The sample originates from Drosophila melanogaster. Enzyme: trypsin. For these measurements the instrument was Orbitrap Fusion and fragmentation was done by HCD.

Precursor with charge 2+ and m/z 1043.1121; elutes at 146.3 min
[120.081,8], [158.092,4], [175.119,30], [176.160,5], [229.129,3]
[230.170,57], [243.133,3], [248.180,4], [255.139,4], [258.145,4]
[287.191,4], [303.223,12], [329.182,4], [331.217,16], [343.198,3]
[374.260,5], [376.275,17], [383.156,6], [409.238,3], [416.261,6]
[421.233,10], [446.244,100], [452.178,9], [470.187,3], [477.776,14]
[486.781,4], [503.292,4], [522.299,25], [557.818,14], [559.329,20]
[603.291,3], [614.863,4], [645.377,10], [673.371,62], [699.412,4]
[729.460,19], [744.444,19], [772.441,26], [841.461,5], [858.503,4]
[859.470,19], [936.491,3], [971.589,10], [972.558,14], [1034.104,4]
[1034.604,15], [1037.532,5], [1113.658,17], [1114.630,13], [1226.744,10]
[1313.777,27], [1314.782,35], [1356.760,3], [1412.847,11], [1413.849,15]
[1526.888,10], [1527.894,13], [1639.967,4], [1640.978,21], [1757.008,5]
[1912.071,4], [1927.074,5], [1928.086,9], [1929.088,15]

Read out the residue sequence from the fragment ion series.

The precursor is at m/z 1043.1121, its charge is 2+, and its neutral mass is 2084.210 Da.

With water plus a proton (19.018) as the starting point, the y ladder from the C-terminus reads:
y1 175.119: +156.101 = R
y 416.261: +241.142 = a gap, perhaps L/I + Q
y 503.292: +87.031 = S
y 729.460: +226.168 = a gap consistent with L/I + L/I
y 858.503: +129.043 = E
y 971.589: +113.086 = L/I
y 1113.658: +142.069 = a gap consistent with A + A
y 1226.744: +113.086 = L/I
y 1313.777: +87.033 = S
y 1412.847: +99.070 = V
y 1526.888: +114.041 = N
y 1639.967: +113.079 = L/I
From the end of the y ladder to the whole peptide (MH+): 445.25 = a gap, perhaps C + L/I, or D + T, or E + S, after taking off the terminal +229.16

With a proton (1.007) as the starting point, the b ladder from the N-terminus reads:
b1 331.217: +330.210 = T with the terminal +229.16
b2 446.244: +115.027 = D
b3 559.329: +113.085 = L/I
b4 673.371: +114.042 = N
b5 772.441: +99.070 = V
b6 859.470: +87.029 = S
b7 972.558: +113.088 = L/I
b9 1114.630: +142.072 = a gap consistent with A + A
b11 1356.760: +242.130 = a gap, perhaps E + L/I

Result: [TMT6plex]-TDLNVSL<142.072>LE<226.168>S<241.142>R, incomplete where a mass is shown. Each L may be isoleucine.

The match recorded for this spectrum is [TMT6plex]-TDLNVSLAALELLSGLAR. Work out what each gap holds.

AA weighs 142.074, for the gap of 142.072.
LL weighs 226.168, for the gap of 226.168.
GLA weighs 241.143, for the gap of 241.142.
The peptide's calculated mass is 2084.204 Da.

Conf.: 0.99
Identified fragments:
158.09  y1-NH3+
175.12  y1+
229.13  y2-NH3+
230.17  intact tag
243.13  int(LE)
258.15  int(LSG)
303.22  a1+
329.18  int(SGLA)
331.22  b1+
343.20  int(SLAA)
416.26  y4+
446.24  b2+
503.29  y5+
559.33  b3+
645.38  a4+
673.37  b4+
729.46  y7+
744.44  a5+
772.44  b5+
841.46  b6-H2O+
858.50  y8+
859.47  b6+
971.59  y9+
972.56  b7+
1034.10  prec-H2O++
1034.60  prec-NH3++
1113.66  y11+
1114.63  b9+
1226.74  y12+
1313.78  y13+
1314.78  y13+ 13C
1356.76  b11+
1412.85  y14+
1413.85  y14+ 13C
1526.89  y15+
1527.89  y15+ 13C
1639.97  y16+